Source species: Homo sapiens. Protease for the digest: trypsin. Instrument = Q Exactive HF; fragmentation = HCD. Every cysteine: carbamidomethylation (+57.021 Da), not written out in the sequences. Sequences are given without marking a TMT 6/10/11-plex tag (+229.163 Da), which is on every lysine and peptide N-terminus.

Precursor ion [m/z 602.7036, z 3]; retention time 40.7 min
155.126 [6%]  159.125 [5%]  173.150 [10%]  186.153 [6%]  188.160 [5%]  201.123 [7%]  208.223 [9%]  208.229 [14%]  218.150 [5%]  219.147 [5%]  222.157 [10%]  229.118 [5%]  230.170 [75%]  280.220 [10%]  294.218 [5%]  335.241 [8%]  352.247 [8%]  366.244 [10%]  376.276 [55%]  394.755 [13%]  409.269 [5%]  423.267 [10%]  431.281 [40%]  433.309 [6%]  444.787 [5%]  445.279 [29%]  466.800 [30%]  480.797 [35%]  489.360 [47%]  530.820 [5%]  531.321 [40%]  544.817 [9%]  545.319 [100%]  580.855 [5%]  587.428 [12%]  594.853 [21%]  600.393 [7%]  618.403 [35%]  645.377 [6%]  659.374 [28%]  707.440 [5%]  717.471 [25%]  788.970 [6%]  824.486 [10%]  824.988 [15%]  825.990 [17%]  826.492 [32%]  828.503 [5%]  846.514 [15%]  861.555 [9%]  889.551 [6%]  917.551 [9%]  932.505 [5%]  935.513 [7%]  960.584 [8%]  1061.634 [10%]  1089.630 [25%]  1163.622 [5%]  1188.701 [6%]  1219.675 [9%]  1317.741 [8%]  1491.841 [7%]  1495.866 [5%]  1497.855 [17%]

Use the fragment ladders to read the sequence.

Charge 3+ and m/z 602.7036 put the neutral mass of the precursor at 1805.089 Da.

y series, reading in from the C-terminus, initial value water plus a proton (19.018):
y1 376.276: +357.258 = K(+229.16)
y2 489.360: +113.084 = L/I
y3 618.403: +129.043 = E
y4 717.471: +99.068 = V
y5 846.514: +129.043 = E
y6 917.551: +71.037 = A
y ion 1219.675: +302.124 = a gap, not read here
From the last y ion to the whole peptide (MH+): 586.42 = K(+229.16) with the terminal +229.16

b-ion ladder, read starting at the N-terminus, from a single proton (1.007):
b1 587.428: +586.421 = K(+229.16) with the terminal +229.16
b ion 889.551: +302.123 = a gap, not read here
b ion 960.584: +71.033 = A
b ion 1089.630: +129.046 = E
b ion 1188.701: +99.071 = V
b ion 1317.741: +129.040 = E
Delta mass, final b ion to full peptide (MH+ minus water): 470.34 = possibly K(+229.16) + L/I

Combined: K[gap 302.123]AEVELK. These steps give only the mass of each gap. L = Leu or Ile.

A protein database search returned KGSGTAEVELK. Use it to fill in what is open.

302.123 Da is GSGT, whose residues add up to 302.123.
Calculated mass 1805.087 Da; observed 1805.089 Da.

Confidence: confident
Marked peaks: 201.123 EV-CO internal; 229.118 EV internal; 230.170 whole tag; 294.218 b1 2+; 366.244 b3 2+; 376.276 y1; 394.755 b4 2+; 445.279 b5 2+; 480.797 b6 2+; 489.360 y2; 545.319 b7 2+; 587.428 b1; 594.853 b8 2+; 600.393 y3-H2O; 618.403 y3; 659.374 b9 2+; 717.471 y4; 828.503 y5-H2O; 846.514 y5; 861.555 a5; 889.551 b5; 917.551 y6; 960.584 b6; 1061.634 a7; 1089.630 b7; 1188.701 b8; 1219.675 y10; 1317.741 b9